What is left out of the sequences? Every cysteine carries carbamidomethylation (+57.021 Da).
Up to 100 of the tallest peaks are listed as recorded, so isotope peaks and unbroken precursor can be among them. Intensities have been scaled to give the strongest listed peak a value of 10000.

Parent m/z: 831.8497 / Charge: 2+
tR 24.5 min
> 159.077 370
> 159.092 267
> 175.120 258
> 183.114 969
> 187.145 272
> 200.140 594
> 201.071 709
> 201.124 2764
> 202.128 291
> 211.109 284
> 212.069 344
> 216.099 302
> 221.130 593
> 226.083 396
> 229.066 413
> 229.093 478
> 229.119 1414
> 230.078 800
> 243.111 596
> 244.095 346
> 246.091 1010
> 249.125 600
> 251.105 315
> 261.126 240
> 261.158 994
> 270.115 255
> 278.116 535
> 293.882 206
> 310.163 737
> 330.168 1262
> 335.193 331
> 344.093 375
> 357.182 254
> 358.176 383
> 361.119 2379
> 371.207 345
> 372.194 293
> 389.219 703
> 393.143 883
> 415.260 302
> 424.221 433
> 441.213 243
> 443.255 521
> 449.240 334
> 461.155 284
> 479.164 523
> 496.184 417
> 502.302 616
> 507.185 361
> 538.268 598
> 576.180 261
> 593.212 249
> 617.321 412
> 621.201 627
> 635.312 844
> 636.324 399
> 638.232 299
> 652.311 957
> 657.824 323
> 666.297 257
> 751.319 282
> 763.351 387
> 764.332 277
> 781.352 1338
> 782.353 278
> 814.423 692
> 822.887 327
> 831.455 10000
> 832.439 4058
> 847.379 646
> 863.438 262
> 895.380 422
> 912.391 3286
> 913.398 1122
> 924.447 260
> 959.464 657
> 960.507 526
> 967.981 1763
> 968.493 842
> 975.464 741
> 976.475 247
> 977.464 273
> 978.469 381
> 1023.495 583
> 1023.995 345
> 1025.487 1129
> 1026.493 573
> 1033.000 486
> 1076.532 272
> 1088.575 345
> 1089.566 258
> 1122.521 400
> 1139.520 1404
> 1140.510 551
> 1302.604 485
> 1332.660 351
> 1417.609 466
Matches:
- MNDYNIMENNNYK (confident, 99%)
Precursor error: +2.1 ppm
Cleavages seen: 9 of 12
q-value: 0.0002
Residues the ladder does not order: M1-N2, N11-K13
What each peak is:
b2-NH3	229.066
b2	246.091
b3-NH3	344.093
b3	361.119
int NDY	393.143
y3	424.221
int NDYN	507.185
y4	538.268
b5-NH3	621.201
b5	638.232
y5	652.311
b6	751.319
y6-H2O	763.351
y6-NH3	764.332
y6	781.352
y6 M+1	782.353
y7-NH3	895.380
y7	912.391
y7 M+1	913.398
y8	1025.487
y8 M+1	1026.493
y9	1139.520
y10	1302.604
y11	1417.609

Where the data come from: Conditions of this sample: organism: Plasmodium falciparum; strain: NF54; extract: streptavidin pull-down of biotinylated proteins; method: nanoLC-MS/MS Orbitrap Exploris 480 DDA positive mode. The enzyme used for digestion was trypsin. Ion dissociation was performed by HCD.